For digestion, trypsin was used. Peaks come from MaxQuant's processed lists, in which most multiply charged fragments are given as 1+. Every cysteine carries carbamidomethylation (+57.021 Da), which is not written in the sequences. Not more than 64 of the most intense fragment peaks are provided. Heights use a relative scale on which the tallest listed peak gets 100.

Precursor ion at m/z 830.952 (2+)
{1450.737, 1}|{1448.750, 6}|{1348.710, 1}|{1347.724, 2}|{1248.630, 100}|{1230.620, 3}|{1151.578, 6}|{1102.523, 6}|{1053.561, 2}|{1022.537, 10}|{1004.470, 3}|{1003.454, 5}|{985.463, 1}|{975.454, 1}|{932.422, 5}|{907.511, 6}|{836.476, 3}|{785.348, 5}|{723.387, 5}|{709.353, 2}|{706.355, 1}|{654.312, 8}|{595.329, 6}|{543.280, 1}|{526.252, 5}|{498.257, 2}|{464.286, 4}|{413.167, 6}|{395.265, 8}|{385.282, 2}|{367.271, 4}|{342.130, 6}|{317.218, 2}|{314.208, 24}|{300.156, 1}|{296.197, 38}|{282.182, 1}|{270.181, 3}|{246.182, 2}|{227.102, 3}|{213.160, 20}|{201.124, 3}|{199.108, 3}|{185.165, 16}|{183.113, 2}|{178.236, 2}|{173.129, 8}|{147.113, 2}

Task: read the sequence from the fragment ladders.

From precursor m/z 830.952 and charge 2+, the neutral mass comes to 1659.889 Da.

y series, C-terminal end first, starting from the mass of water plus a proton (19.018):
y1 147.113: +128.095 = K
y2 246.182: +99.069 = V
y3 317.218: +71.036 = A
y4 464.286: +147.068 = F
y5 595.329: +131.043 = M
y6 723.387: +128.058 = Q
y7 836.476: +113.089 = L/I
y8 907.511: +71.035 = A
y9 1022.537: +115.026 = D
y10 1151.578: +129.041 = E
y11 1248.630: +97.052 = P
y13 1448.750: +200.120 = a gap consistent with L/I + S, or T + V
Taking the last y ion from MH+ leaves 212.15 = a gap consistent with L/I + V

Starting from a proton (1.007), the b series reads from the N-terminus:
b2 213.160: +212.153 = a gap consistent with L/I + V
b3 314.208: +101.048 = T

From b 314.208, y 1248.630 and the neutral mass: 99.07 = V

Putting the steps together: <gap 212.153>TVPEDALQMFAVK. This is not a full sequence. Leu and Ile weigh the same, so both are written L.

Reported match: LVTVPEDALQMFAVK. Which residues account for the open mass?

- LV: calculated 212.152, observed 212.153
Whole peptide: calculated 1659.891 Da, measured 1659.889.

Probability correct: 99%
Annotated peaks:
y1: 147.113
VT-CO internal: 173.129
VT-H2O internal: 183.113
a2: 185.165
PE-CO internal: 199.108
VT internal: 201.124
b2: 213.160
PE internal: 227.102
y2: 246.182
b3-H2O: 296.197
DAL internal: 300.156
b3: 314.208
y3: 317.218
PED internal: 342.130
b4-H2O: 395.265
PEDA internal: 413.167
y4: 464.286
PEDAL internal: 526.252
y5: 595.329
PEDALQ internal: 654.312
y6-NH3: 706.355
y6: 723.387
y7: 836.476
y8: 907.511
y9: 1022.537
y10: 1151.578
y11-H2O: 1230.620
y11: 1248.630
y13: 1448.750